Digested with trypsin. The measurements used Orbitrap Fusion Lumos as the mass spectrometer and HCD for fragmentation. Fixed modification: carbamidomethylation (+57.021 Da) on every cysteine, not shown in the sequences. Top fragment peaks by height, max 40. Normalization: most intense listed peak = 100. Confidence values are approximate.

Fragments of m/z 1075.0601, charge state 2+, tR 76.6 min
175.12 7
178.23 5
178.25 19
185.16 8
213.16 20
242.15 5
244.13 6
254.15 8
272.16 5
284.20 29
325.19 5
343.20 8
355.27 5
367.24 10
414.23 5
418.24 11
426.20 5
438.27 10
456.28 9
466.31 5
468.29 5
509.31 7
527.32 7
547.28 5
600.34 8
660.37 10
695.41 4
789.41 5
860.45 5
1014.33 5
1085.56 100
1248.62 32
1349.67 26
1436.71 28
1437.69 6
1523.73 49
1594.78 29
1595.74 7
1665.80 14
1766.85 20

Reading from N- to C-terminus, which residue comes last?
R = arginine.

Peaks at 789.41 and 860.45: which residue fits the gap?
Observed 71.04, residue mass 71.04, matched to alanine (A).

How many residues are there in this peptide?
21 residues in total.

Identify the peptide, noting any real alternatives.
{"VLAVTAASSTYPQAEIEAATR": 0.99}

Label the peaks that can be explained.
| m/z | ion |
|---|---|
| 175.12 | y1 |
| 185.16 | a2 |
| 213.16 | b2 |
| 244.13 | internal TAA |
| 254.15 | internal AVT-H2O |
| 272.16 | internal AVT |
| 284.20 | b3 |
| 343.20 | internal AVTA |
| 418.24 | y4 |
| 426.20 | internal PQAE |
| 466.31 | b5-H2O |
| 547.28 | y5 |
| 660.37 | y6 |
| 695.41 | b8-H2O |
| 789.41 | y7 |
| 860.45 | y8 |
| 1085.56 | y10 |
| 1248.62 | y11 |
| 1349.67 | y12 |
| 1436.71 | y13 |
| 1523.73 | y14 |
| 1594.78 | y15 |
| 1665.80 | y16 |
| 1766.85 | y17 |

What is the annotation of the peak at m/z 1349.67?
The m/z 1349.67 peak is y12, meaning the last 12 residues (TYPQAEIEAATR), charge 1+.

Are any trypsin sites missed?
No site was missed.